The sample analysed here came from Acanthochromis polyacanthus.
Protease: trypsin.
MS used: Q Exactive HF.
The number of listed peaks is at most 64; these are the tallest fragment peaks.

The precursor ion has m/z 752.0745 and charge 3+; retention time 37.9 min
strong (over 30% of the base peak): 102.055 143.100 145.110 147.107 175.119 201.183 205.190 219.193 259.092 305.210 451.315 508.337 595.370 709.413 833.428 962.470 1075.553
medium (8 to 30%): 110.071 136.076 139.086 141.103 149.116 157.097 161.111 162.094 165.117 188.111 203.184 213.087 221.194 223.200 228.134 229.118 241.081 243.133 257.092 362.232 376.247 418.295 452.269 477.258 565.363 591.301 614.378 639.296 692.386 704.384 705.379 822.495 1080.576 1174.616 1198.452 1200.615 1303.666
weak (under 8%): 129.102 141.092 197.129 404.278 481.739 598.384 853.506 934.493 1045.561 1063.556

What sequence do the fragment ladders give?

Charge 3+ and m/z 752.0745 put the neutral mass of the precursor at 2253.202 Da.

y ions, from the C-terminus, starting at water plus a proton (19.018):
y1 451.315: +432.297 = K(+304.21)
y2 508.337: +57.022 = G
y3 595.370: +87.033 = S
y4 709.413: +114.043 = N
y5 822.495: +113.082 = L/I
y7 1080.576: +258.081 = possibly E + E
Beyond the last y ion, up to the whole peptide (MH+): 1173.63 = residues left unassigned

b-ion ladder, read starting at the N-terminus, from a single proton (1.007):
b1 362.232: +361.225 = G with the terminal +304.21
b2 477.258: +115.026 = D
b ion 591.301: +114.043 = possibly N, or G + G
b ion 704.384: +113.083 = L/I
b ion 833.428: +129.044 = E
b ion 962.470: +129.042 = E
b ion 1075.553: +113.083 = L/I
b ion 1174.616: +99.063 = V
b ion 1303.666: +129.050 = E

Joining the ladders at b 1303.666 and y 822.495: 129.06 = E

These singly charged ions give only part of the sequence: (itraq8)-GD[114.043 Da]LEELVEELNSGK(itraq8). Each L may be isoleucine.

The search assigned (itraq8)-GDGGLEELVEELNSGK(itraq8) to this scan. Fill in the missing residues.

Gap 114.043 -> GG (114.043)
Whole peptide: calculated 2253.195 Da, measured 2253.202.

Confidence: secure
Annotation:
* 102.055 = Imm-E
* 228.134 = internal-GGL
* 305.210 = whole tag
* 362.232 = b(1)
* 451.315 = y(1)
* 477.258 = b(2)
* 508.337 = y(2)
* 591.301 = b(4)
* 595.370 = y(3)
* 692.386 = y(4)-NH3
* 704.384 = b(5)
* 709.413 = y(4)
* 822.495 = y(5)
* 833.428 = b(6)
* 962.470 = b(7)
* 1063.556 = y(7)-NH3
* 1075.553 = b(8)
* 1080.576 = y(7)
* 1174.616 = b(9)
* 1303.666 = b(10)